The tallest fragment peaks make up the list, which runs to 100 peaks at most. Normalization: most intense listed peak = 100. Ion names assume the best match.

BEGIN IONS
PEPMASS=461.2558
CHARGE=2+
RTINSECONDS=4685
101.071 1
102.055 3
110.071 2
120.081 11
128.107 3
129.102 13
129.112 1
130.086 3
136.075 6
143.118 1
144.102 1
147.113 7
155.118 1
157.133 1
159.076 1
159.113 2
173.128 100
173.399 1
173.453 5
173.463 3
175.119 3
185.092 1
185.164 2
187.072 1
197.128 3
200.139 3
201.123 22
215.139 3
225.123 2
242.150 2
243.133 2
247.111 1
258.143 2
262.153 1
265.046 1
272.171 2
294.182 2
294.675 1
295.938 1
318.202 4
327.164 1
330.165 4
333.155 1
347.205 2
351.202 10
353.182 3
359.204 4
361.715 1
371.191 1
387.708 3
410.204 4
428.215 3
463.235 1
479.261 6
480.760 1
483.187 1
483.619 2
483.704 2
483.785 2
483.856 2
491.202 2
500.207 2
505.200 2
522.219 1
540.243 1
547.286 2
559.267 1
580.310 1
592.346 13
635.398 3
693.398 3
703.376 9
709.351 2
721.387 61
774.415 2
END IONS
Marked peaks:
147.113 y1 +K
294.182 y2 +F
351.202 y3 +G
479.261 y4 +Q
592.346 y5 +I
721.387 y6 +E
201.123 b2 +SI
330.165 b3 +E
129.102 y1-H2O
130.086 y1-NH3
703.376 y6-H2O
173.128 a2
215.139 internal IE-CO
225.123 internal IE-H2O
242.150 internal IQ
243.133 internal IE
333.155 internal QGF
353.182 internal EIQ-H2O
371.191 internal EIQ
428.215 internal EIQG
101.071 immonium Q
102.055 immonium E
120.081 immonium F
Sequence: SIEIQGFK (confidence 99%)
Monoisotopic mass: 920.4967 Da; Backbone bonds with an ion: 6 of 7; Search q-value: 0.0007; Order not shown by the fragments: S1-I2

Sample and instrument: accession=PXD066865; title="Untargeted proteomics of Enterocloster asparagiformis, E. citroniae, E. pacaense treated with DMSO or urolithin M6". Sample conditions: material: cell lysate; treatment: vehicle (DMSO); time: 4 h. For digestion, trypsin was used. Instrument: Orbitrap Fusion.